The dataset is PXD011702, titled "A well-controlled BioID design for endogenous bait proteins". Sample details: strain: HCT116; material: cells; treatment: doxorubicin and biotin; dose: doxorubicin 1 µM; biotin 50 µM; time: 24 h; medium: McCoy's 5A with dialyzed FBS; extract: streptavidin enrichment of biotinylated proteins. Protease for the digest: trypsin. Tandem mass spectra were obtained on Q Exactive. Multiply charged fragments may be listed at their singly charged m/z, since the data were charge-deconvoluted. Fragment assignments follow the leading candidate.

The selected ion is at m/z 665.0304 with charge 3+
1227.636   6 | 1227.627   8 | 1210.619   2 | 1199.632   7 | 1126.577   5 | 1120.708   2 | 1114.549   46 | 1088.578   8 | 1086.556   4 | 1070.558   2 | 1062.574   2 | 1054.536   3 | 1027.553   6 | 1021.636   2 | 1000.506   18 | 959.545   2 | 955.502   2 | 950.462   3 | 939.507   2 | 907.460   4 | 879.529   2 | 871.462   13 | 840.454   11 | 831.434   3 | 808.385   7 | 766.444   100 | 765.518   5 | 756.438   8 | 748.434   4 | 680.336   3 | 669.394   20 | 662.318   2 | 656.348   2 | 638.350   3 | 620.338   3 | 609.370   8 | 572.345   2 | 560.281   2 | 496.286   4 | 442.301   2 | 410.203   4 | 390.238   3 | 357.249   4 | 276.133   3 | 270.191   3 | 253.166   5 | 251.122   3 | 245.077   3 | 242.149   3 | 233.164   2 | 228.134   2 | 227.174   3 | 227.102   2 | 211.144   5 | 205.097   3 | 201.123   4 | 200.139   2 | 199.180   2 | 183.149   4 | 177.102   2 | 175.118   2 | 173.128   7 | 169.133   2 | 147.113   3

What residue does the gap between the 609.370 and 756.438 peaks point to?
Spacing 147.068 -> phenylalanine (F), residue mass 147.068.

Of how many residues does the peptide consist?
Residues: 17.

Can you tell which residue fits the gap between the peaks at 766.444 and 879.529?
A difference of 113.085 is observed; it matches leucine or isoleucine (L/I), residue mass 113.084.

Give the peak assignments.
- 147.113: y1
- 175.118: b3-H2O++
- 183.149: int(LP-CO)
- 200.139: int(NL-CO)
- 211.144: int(LP)
- 227.102: int(PE)
- 228.134: int(NL)
- 245.077: int(DE)
- 253.166: b2-NH3
- 270.191: b2
- 357.249: y3
- 410.203: int(PPNT)
- 496.286: b4
- 572.345: y5
- 609.370: b5
- 620.338: int(PPNTPL)
- 669.394: y6
- 748.434: y7-H2O
- 756.438: b6
- 766.444: y7
- 871.462: b7
- 879.529: y8
- 1000.506: b8
- 1086.556: a9
- 1114.549: b9
- 1199.632: a10
- 1227.636: b10

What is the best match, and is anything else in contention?
LRPELFDENLPPNTPLK, probability 0.99

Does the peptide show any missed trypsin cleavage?
No site was missed.

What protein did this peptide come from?
Proliferation marker protein Ki-67 (MKI67, P46013), residues 512 to 528.